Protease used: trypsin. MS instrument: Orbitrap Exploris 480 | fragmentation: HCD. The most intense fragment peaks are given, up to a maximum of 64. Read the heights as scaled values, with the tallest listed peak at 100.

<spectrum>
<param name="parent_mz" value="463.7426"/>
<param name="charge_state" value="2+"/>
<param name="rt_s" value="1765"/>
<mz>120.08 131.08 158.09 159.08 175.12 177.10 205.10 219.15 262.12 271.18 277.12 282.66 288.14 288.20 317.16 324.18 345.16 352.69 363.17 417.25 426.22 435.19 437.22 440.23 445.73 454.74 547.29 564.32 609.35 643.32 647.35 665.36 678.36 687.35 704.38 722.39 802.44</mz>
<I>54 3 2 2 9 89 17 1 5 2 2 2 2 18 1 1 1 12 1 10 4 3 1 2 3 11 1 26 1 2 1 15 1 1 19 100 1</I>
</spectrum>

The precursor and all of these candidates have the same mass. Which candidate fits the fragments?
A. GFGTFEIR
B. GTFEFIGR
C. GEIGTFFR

Option A. How many b and y ions match? 10 for A, 3 for B and 1 for C.

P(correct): 99%
Peak annotations:
imm. F	120.08
int(GT-CO)	131.08
y1-NH3	158.09
int(GT)	159.08
y1	175.12
a2	177.10
b2	205.10
b3	262.12
y2-NH3	271.18
int(FE)	277.12
y4^2	282.66
y2	288.20
y5-H2O^2	324.18
b4-H2O	345.16
y6-H2O^2	352.69
b4	363.17
y3	417.25
y7-H2O^2	426.22
int(GTFE)	435.19
precursor-H2O^2	454.74
y4-NH3	547.29
y4	564.32
y5-H2O	647.35
y5	665.36
y6-H2O	704.38
y6	722.39